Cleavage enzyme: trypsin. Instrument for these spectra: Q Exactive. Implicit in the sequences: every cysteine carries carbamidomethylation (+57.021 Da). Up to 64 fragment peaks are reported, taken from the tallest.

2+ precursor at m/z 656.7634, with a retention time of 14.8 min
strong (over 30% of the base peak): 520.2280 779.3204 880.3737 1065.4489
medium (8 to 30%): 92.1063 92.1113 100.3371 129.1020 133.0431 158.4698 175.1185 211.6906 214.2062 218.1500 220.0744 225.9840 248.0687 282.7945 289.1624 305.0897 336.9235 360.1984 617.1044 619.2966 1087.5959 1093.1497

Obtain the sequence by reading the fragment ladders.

A neutral mass of 1311.512 Da follows from the precursor at m/z 656.7634 with charge 2+.

The y series goes from the C-terminus, and its starting value is water plus a proton (19.018):
y1 175.1185: +156.1007 = R
y2 289.1624: +114.0439 = N
y3 360.1984: +71.0360 = A
y4 520.2280: +160.0296 = C(+57.02)
y5 619.2966: +99.0686 = V
y6 779.3204: +160.0238 = C(+57.02)
y7 880.3737: +101.0533 = T
y9 1065.4489: +185.0752 = possibly A + N, or G + Q
Taking the last y ion from MH+ leaves 247.07 = possibly C(+57.02) + S

b series, N-terminal residue first, counted from a proton (1.007):
b2 248.0687: +247.0614 = possibly C(+57.02) + S
b3 305.0897: +57.0210 = G

b 305.0897 plus y 880.3737 differs from the neutral mass plus two protons by 128.06 = Q

So far the sequence reads [247.0614 Da]GQTCVCANR, with masses in place of the unread parts.

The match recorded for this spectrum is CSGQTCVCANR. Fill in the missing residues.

247.0614: C(+57.02)S, 247.063 by calculation
The peptide's calculated mass is 1311.512 Da.

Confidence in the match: 0.99
Peaks accounted for: 133.04 = a(1); 175.12 = y(1); 220.07 = a(2); 248.07 = b(2); 289.16 = y(2); 305.09 = b(3); 360.20 = y(3); 520.23 = y(4); 619.30 = y(5); 779.32 = y(6); 880.37 = y(7); 1065.45 = y(9)